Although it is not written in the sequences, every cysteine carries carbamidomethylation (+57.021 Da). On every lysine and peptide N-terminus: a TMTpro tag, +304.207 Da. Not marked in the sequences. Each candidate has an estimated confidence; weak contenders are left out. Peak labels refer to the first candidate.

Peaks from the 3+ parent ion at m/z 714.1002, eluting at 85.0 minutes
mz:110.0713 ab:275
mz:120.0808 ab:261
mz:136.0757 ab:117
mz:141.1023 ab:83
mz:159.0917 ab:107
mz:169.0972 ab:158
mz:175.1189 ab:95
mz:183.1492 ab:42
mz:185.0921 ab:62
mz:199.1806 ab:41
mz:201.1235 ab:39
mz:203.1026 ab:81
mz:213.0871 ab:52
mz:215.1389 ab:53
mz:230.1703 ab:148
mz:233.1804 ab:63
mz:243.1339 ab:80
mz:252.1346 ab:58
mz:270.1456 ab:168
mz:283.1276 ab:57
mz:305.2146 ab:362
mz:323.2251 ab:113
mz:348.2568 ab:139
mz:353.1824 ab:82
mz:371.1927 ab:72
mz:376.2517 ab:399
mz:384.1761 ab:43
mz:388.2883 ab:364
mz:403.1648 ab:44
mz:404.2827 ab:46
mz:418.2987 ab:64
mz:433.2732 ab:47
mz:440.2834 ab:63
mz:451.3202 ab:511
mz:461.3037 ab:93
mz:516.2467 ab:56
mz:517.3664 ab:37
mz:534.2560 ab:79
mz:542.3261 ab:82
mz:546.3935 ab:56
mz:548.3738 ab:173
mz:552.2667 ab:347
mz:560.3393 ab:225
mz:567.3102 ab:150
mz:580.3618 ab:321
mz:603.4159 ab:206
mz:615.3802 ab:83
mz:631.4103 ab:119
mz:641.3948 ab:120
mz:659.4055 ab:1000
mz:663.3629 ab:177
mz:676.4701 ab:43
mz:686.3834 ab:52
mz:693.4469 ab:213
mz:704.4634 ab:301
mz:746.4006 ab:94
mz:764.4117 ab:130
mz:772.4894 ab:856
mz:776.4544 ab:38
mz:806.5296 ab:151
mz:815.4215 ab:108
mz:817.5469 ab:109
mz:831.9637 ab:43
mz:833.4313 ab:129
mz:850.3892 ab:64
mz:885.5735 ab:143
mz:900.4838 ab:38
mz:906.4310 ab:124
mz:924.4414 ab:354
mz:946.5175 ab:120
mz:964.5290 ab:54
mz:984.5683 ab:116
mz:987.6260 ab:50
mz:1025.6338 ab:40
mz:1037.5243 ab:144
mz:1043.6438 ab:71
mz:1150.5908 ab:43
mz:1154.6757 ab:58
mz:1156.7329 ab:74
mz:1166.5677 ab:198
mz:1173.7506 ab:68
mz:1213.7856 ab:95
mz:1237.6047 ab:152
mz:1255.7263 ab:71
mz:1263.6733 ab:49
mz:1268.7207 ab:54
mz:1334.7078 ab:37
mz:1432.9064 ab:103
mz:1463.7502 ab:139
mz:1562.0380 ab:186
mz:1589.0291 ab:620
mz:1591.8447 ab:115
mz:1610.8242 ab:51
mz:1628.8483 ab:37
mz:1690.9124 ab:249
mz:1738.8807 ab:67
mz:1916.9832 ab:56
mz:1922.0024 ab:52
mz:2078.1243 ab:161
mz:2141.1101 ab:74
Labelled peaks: y2+ +TY 283.1276, y3+ +T 384.1761, y5+ +PA 552.2667, y6+ +K 984.5683, y8+ +GL 1154.6757, y9+ +T 1255.7263, b1+ +A 376.2517, b3+ +PS 560.3393, b4+ +V 659.4055, b5+ +I 772.4894, b6+ +I 885.5735, b8+ +TG 1043.6438, b9+ +L 1156.7329, b10+ +K 1589.0291, y5-H2O+ 534.2560, b3-H2O+ 542.3261, b4-H2O+ 641.3948, b8-H2O+ 1025.6338, a1+ 348.2568, a4+ 631.4103, internal PAT-H2O 252.1346, internal PAT 270.1456, internal PATT 371.1927, internal GLK 603.4159, internal TGLK 704.4634, Y immonium 136.0757, cleaved tag 305.2146
Ranking:
1. APSVIITGLKPATTY, probability 99%
PTMs: only the fixed ones
Chemical formula: C87[13C]14H168N18[15N]4O27
Calculated mass: 2139.2800 Da
Error: -0.6 ppm
Cleavages seen: 11 of 14

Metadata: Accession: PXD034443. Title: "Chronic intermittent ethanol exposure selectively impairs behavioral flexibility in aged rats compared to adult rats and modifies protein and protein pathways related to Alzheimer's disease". Sample from Rattus norvegicus. Sample conditions: material: hippocampus; time: young adult (8 weeks old at start); tmt mix: ethanol gavage and water gavage rats; fraction: 21. Proteolysis: trypsin. The experiment used Q Exactive HF as its mass spectrometer.